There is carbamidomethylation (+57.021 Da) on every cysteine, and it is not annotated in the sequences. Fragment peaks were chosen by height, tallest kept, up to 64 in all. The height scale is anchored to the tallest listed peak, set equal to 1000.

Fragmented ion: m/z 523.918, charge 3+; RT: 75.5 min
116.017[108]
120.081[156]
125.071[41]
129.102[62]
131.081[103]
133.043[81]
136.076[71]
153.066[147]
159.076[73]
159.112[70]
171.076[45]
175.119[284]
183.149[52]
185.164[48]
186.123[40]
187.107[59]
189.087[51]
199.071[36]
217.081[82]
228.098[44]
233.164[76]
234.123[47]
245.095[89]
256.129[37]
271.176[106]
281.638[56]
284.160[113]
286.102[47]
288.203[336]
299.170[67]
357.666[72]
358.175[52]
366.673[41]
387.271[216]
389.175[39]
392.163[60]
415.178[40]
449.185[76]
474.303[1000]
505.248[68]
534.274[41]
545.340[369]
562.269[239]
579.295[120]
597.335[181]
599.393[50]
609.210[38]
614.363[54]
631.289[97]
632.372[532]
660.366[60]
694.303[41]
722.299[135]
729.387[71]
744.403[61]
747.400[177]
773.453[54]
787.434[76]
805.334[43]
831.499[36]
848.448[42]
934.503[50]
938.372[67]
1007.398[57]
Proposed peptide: LPM(ox)FGCTDSASVLR
Conf.: very high
Modifications: oxidation on M3
Calculated monoisotopic mass: 1568.7327 Da
Bond coverage: 10 of 13
Precursor neutral mass: 1568.732 Da
Order not fixed by the main ion series: L1-F4
Explained peaks:
imm F	120.08
internal SA-CO	131.08
imm C(cam)	133.04
internal SA	159.08
internal SV-CO	159.11
y1	175.12
a2	183.15
internal SV	187.11
internal TD-CO	189.09
internal TD-H2O	199.07
internal TD	217.08
internal PM(ox)	245.10
y2-NH3	271.18
y2	288.20
y3	387.27
internal PM(ox)F	392.16
internal PM(ox)FG	449.19
y4	474.30
b4	505.25
a5	534.27
y5	545.34
b5	562.27
y6-H2O	614.36
y6	632.37
a6	694.30
b6	722.30
y7-H2O	729.39
y7	747.40
b7-H2O	805.33
y8	848.45
b8	938.37
b9-H2O	1007.40

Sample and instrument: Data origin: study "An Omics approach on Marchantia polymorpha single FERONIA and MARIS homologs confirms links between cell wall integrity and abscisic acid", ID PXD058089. The sample originates from Marchantia polymorpha. Enzyme: trypsin. Instrument = Q Exactive Plus; fragmentation = HCD.